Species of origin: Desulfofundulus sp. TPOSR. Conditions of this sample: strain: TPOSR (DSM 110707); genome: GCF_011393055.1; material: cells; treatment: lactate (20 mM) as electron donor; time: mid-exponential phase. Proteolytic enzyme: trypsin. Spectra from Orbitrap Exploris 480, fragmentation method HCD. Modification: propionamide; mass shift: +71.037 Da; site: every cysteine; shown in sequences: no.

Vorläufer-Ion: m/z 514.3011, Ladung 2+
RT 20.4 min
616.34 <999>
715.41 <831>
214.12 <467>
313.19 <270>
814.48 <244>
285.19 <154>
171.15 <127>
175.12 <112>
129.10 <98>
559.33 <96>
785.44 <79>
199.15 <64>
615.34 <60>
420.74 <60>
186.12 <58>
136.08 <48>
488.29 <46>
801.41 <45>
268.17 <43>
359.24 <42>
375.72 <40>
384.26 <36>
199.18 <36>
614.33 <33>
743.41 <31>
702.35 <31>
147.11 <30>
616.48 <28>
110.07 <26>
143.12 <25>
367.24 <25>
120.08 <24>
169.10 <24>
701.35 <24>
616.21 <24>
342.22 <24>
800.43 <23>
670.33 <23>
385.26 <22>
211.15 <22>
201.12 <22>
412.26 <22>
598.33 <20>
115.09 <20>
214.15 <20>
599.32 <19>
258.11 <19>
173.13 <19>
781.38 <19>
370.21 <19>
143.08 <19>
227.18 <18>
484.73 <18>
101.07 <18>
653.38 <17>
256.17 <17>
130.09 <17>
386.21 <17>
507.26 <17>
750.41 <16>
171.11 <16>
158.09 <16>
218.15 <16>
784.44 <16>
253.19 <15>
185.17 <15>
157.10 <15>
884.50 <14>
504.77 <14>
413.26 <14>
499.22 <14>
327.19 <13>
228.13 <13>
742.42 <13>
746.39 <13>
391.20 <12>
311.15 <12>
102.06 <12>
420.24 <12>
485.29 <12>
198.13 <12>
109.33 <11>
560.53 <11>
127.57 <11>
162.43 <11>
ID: GGVVVGAEIAR
Confidence: 99%
Modifications: none
Elemental formula: C44H78N14O14
Precursor error: +5.3 ppm
Explained intensity: 74%
Protein: Predicted phosphoribosyltransferase (SAMN02745219_00803, A0A1M6D3D6)
Neutral mass: 1026.588 Da
Fragment ions:
imm E 102.06
int GV-CO 129.10
int GV 157.10
y1-NH3 158.09
int VV-CO 171.15
y1 175.12
a3 186.12
int VV 199.15
b3 214.12
int VGA 228.13
int GVV 256.17
int GAE 258.11
a4 285.19
b4 313.19
y3-NH3 342.22
y3 359.24
a5 384.26
b5 412.26
y4 488.29
y5 559.33
y6-H2O 598.33
y6-NH3 599.32
y6 616.34
y7 715.41
y8 814.48